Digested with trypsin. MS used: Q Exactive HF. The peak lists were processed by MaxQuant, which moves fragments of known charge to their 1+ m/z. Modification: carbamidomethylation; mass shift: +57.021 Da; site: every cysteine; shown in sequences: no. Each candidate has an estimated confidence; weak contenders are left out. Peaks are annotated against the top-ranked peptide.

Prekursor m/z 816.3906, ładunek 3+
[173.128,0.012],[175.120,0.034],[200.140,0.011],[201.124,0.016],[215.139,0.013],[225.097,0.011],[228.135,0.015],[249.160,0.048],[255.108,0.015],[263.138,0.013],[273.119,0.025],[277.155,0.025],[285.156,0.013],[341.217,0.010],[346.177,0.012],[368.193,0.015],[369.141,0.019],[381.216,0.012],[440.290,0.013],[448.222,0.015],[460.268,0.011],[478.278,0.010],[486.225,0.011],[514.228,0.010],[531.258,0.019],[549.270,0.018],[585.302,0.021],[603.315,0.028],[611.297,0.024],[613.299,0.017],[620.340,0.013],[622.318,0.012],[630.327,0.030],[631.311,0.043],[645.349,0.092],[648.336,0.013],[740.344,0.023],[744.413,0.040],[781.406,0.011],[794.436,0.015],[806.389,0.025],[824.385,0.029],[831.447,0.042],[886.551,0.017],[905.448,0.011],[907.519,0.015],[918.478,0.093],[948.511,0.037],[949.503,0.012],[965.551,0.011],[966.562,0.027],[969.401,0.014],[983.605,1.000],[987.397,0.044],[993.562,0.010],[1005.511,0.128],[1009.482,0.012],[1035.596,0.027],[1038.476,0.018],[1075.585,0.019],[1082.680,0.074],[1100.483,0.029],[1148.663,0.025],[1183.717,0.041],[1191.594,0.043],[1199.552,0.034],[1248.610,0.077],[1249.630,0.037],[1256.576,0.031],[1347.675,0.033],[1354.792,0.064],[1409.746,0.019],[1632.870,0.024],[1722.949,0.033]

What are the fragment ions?
175.120: y1 | 460.268: y3 | 645.349: y5 | 744.413: y6 | 831.447: y7 | 918.478: y8 | 1005.511: y9 | 1191.594: y10 | 1248.610: y11 | 1347.675: y12 | 225.097: b2 | 611.297: b5 | 740.344: b6 | 987.397: b8 | 1100.483: b9 | 1199.552: b10 | 1256.576: b11 | 969.401: b8-H2O | 285.156: int VGQ

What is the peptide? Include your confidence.
1. SHSWLESCIVGWSSSVGQWVR | 0.99

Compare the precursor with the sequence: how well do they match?
The calculated value is m/z 816.3902, and the resulting error is +0.5 ppm.

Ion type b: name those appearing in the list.
b2, b5, b6, b8, b9, b10 and b11.